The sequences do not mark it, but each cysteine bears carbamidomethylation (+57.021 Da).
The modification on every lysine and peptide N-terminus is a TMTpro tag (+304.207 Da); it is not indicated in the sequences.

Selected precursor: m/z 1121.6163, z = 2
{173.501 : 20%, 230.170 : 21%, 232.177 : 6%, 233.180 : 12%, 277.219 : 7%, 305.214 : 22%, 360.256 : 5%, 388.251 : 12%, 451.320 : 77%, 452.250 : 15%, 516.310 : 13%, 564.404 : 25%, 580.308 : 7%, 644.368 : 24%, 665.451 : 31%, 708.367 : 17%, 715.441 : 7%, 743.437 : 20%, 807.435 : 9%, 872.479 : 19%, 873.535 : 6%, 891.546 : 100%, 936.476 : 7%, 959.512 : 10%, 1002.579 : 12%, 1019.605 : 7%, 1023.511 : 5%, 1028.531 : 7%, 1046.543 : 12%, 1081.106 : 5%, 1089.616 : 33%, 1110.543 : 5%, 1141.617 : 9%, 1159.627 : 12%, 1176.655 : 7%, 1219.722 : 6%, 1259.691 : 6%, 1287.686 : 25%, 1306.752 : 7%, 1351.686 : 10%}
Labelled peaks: 451.320 y1 +K; 564.404 y2 +L; 665.451 y3 +T; 891.546 y5 +PE; 1019.605 y6 +Q; 1219.722 y8 +SL; 1306.752 y9 +S; 452.250 b1 +M(ox); 580.308 b2 +Q; 708.367 b3 +Q; 807.435 b4 +V; 936.476 b5 +E; 1023.511 b6 +S; 1110.543 b7 +S; 1351.686 b9 +LQ; 873.535 y5-18; 1002.579 y6-17; 516.310 b2-64; 644.368 b3-64; 743.437 b4-64; 872.479 b5-64; 959.512 b6-64; 1046.543 b7-64; 1159.627 b8-64; 1287.686 b9-64; 1089.616 parent-64(2+); 305.214 cleaved tag
Peptide candidates:
1) M(ox)QQVESSLQPETLK, very high, 99%
Chemical formula: C84[13C]14H166N20[15N]4O32S
Monoisotopic mass: 2241.2172 Da
Mass error: +0.4 ppm
Cleavages seen: 12 of 13
Order not shown by the fragments: P10-E11

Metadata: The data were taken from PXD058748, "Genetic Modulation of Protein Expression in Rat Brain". Organism: Rattus norvegicus. Conditions of this sample: material: whole brain. Enzyme: trypsin. Run on Orbitrap Fusion, fragmented with HCD.